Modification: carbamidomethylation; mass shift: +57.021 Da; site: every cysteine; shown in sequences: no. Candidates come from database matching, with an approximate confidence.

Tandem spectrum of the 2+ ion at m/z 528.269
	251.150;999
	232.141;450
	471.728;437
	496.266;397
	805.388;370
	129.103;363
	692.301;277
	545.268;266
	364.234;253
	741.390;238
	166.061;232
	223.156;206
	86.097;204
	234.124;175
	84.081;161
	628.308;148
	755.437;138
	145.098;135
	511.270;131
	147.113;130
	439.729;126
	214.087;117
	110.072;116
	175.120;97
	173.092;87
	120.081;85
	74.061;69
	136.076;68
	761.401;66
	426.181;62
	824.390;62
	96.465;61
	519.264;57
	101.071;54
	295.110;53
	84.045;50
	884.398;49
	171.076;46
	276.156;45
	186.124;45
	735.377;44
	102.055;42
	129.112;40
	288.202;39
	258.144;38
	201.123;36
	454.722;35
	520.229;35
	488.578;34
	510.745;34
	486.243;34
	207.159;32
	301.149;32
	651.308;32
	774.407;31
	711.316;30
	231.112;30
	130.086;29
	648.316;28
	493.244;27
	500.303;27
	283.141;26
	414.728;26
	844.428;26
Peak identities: y1 +R at 175.120, y2 +G at 232.141, y5 +PTD at 545.268, y6 +M[Oxidation] at 692.301, y7 +I at 805.388, y8^2 +H at 471.728, b2 +LH at 251.150, b3 +I at 364.234, b4 +M[Oxidation] at 511.270, b7 +PTD at 824.390, y6-CH4SO at 628.308, y7-CH4SO at 741.390, y8-CH4SO^2 at 439.729, a2 at 223.156, prec-H2O^2 at 519.264, T immonium at 74.061, L/I immonium at 86.097, H immonium at 110.072, R immonium at 129.112
Possible identities:
- LHIM[Oxidation]PTDGR 99%
Mods: oxidation on M4
Chemical formula: C44H74N14O14S
Share of listed intensity explained: 57%
Backbone bonds with an ion: 6 of 8
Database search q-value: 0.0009
Protein's organism: Pristionchus pacificus
Order not shown by the fragments: P5-D7

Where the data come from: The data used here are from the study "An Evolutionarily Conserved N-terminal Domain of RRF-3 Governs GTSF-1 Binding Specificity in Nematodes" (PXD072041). The study's record names Caenorhabditis briggsae and Pristionchus pacificus. Sample details: material: whole animals (gravid adults); genotype: wild type; treatment: IgG control (rabbit IgG); time: adult; extract: immunoprecipitation. Proteolysis: trypsin. Instrument and fragmentation method: Q Exactive Plus, HCD.